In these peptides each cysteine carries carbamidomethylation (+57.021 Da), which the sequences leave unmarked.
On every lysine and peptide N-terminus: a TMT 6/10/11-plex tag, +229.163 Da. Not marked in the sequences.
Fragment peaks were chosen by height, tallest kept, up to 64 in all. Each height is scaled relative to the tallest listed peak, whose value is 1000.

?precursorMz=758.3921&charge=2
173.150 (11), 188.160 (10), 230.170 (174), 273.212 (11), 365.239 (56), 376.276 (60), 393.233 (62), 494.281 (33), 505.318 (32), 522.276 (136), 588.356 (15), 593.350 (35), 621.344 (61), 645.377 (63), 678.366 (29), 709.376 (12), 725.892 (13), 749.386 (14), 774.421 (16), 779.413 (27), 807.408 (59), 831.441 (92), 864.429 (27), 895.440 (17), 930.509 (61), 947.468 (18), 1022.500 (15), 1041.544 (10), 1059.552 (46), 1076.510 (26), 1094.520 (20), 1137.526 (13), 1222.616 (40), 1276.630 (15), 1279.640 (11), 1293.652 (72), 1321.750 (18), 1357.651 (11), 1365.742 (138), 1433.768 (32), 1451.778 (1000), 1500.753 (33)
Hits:
  YEVGEGM[Oxidation]EK (prob. 99%)
Precursor mass error: +0.3 ppm
Share of listed intensity explained: 44%
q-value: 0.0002
Order not shown by the fragments: none
Annotation: 230.170: intact tag | 365.239: a1 | 376.276: y1 | 393.233: b1 | 494.281: a2 | 505.318: y2 | 522.276: b2 | 588.356: y3-CH4SO | 593.350: a3 | 621.344: b3 | 645.377: y4-CH4SO | 678.366: b4 | 709.376: y4 | 749.386: precursor-H2O 2+ | 774.421: y5-CH4SO | 779.413: a5 | 807.408: b5 | 831.441: y6-CH4SO | 864.429: b6 | 895.440: y6 | 930.509: y7-CH4SO | 947.468: b7-CH4SO | 1059.552: y8-CH4SO | 1076.510: b8-CH4SO

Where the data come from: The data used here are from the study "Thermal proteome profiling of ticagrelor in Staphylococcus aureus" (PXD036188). Taxonomy: Staphylococcus aureus. Protein digestion was performed with trypsin. MS instrument: Q Exactive.